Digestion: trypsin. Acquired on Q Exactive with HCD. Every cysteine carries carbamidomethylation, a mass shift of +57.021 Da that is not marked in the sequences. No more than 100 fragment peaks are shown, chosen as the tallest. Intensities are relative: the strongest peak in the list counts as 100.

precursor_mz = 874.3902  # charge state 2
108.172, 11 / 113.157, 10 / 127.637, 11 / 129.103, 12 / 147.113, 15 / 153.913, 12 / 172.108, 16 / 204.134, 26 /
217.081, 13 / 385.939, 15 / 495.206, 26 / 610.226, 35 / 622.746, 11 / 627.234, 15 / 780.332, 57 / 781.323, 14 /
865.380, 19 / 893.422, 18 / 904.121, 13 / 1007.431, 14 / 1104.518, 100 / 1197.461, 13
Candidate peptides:
#1 QASENNPNLGIDCMGK, high
Formula: C69H114N22O27S2; Share of listed intensity explained: 74%; Bond coverage: 7 of 15; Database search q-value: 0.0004; Precursor neutral mass: 1746.766 Da; Order not fixed by the main ion series: Q1-N6, P7-N8, G10-I11, C13-M14
What each peak is:
| m/z | ion |
|---|---|
| 129.103 | y1-H2O |
| 147.113 | y1 |
| 172.108 | a2 |
| 204.134 | y2 |
| 217.081 | int(SE) |
| 495.206 | y4 |
| 610.226 | y5 |
| 627.234 | b6-NH3 |
| 780.332 | y7 |
| 865.380 | p-H2O^2+ |
| 893.422 | y8 |
| 1104.518 | y10 |